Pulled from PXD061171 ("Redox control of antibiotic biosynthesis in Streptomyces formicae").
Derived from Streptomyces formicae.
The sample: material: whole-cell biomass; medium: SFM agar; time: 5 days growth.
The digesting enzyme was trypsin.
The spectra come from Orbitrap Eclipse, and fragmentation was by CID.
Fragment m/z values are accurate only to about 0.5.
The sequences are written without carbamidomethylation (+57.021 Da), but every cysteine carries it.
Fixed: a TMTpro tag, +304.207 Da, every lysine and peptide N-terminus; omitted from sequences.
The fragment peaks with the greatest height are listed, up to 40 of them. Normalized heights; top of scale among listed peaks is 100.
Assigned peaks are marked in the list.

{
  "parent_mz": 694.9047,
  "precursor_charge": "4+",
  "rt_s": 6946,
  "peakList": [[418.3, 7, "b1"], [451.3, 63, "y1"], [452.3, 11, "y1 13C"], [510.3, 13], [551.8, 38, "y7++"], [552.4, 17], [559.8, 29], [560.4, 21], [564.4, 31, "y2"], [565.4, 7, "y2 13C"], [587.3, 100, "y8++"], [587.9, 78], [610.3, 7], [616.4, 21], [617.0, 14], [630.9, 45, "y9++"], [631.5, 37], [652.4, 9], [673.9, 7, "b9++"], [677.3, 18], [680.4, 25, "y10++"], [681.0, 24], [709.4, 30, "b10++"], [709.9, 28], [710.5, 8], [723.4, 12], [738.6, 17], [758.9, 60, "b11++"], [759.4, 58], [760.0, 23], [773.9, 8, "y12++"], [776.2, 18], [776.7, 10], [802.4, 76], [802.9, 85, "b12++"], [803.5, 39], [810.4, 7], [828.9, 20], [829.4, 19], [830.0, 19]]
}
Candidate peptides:
- IPVFEEVLDAVSAPLQAEIK - 90%
Modifications: only the fixed ones
Protein match: Glycerophosphoryl diester phosphodiesterase (KY5_0934, A0A291Q2W4)
Protein positions: 72-91
Observed mass: 2775.590 Da
Residues whose order the peaks leave open: P2-L8, P14-E18